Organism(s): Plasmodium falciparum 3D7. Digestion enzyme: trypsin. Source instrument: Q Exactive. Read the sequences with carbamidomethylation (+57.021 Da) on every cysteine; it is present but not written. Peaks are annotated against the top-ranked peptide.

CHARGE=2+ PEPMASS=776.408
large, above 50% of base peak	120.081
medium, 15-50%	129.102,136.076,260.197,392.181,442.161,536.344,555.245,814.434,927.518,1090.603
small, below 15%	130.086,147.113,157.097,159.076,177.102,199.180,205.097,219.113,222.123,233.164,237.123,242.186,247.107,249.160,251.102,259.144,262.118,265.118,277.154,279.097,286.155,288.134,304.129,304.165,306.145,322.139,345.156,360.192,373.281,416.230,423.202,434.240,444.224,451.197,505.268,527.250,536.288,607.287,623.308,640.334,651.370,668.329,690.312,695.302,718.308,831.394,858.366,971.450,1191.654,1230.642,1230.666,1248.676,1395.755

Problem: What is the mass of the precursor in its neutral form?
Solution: A neutral mass of 1550.801 Da follows from (m/z − 1.00728) × 2.

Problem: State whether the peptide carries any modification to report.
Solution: Modifications to report: none.

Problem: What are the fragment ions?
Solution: y1 at 147.113; y2 at 260.197; y3 at 373.281; y4 at 536.344; y5 at 651.370; y6 at 814.434; y7 at 927.518; b2 at 157.097; b3 at 304.165; y1-NH3 at 130.086; y2-H2O at 242.186; y10-H2O at 1230.642; b3-H2O at 286.155; b5-H2O at 444.224; b6-H2O at 607.287; a2 at 129.102; internal GT at 159.076; internal FG-CO at 177.102; internal FG at 205.097; internal TY-CO at 237.123; internal TY-H2O at 247.107; internal YI-CO at 249.160; internal YD-CO at 251.102; internal TY at 265.118; internal YI at 277.154; internal YD at 279.097; internal FGT-H2O at 288.134; internal GTY-H2O at 304.129; internal FGT at 306.145; internal GTY at 322.139; internal IYD at 392.181; internal YDY at 442.161; internal DYLL at 505.268; internal YIYD at 555.245; Imm-F at 120.081; Imm-Y at 136.076

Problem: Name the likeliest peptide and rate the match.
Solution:
1. GVFGTYIYDYLLK 99%

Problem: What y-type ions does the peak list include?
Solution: y1, y2, y3, y4, y5, y6 and y7.

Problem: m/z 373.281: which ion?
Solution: m/z 373.281, ion y3, the last 3 residues (LLK), charge 1+.

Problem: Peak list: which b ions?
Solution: b2 and b3.